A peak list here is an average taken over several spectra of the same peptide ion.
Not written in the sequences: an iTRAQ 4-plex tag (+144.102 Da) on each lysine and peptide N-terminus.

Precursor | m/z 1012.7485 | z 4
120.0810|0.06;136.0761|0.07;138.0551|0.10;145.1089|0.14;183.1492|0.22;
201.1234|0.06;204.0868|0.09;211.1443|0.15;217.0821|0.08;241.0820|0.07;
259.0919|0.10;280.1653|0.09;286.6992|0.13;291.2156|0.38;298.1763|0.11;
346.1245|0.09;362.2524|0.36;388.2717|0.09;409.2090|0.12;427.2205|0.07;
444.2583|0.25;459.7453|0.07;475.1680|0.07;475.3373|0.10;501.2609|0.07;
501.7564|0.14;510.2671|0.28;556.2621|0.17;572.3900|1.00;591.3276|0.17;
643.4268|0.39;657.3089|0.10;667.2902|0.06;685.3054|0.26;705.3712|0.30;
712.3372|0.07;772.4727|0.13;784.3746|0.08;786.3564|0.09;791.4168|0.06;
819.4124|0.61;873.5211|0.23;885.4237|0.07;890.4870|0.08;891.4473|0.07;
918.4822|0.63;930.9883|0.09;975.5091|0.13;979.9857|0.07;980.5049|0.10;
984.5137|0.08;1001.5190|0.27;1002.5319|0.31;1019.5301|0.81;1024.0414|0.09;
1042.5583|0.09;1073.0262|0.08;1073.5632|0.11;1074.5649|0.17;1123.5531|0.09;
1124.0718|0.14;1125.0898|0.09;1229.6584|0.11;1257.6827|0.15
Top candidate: VAEFNNVTPLSEEEVTSVKDM[Oxidation]S[Phospho]PSAETEAPLAK (highly likely)
Mods: oxidation on M21 and phosphorylation on S22; Monoisotopic mass: 4046.9649 Da; Matched intensity: 81%; Source protein: Microtubule-associated protein 4 (Map4, P27546); Residues: 496-528; Species: Mus musculus
Interpreted peaks:
120.0810  imm(F)
145.1089  intact tag
183.1492  internal PL-CO
201.1234  internal VT
211.1443  internal PL
217.0821  internal SE
241.0820  internal EE-H2O
259.0919  internal EE
280.1653  internal VTP-H2O
286.6992  y4++
291.2156  y1
298.1763  internal VTP
346.1245  internal SEE
362.2524  y2
427.2205  internal PLSE
444.2583  b3
475.1680  internal SEEE
475.3373  y3
556.2621  internal PLSEE
572.3900  y4
591.3276  b4
643.4268  y5
685.3054  internal PLSEEE
705.3712  b5
772.4727  y6
786.3564  y13++
791.4168  a6
819.4124  b6
873.5211  y7
890.4870  a7
918.4822  b7
930.9883  y15-H3PO4++
1001.5190  b8-H2O
1002.5319  b8-H2O 13C
1019.5301  b8
1024.0414  y17-H3PO4++
1073.0262  y17++
1074.5649  y18-H3PO4++
1123.5531  y18++
1124.0718  y18++ 13C
1229.6584  b10
1257.6827  y11

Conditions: The sample comes from Mus musculus. The method of fragmentation was HCD.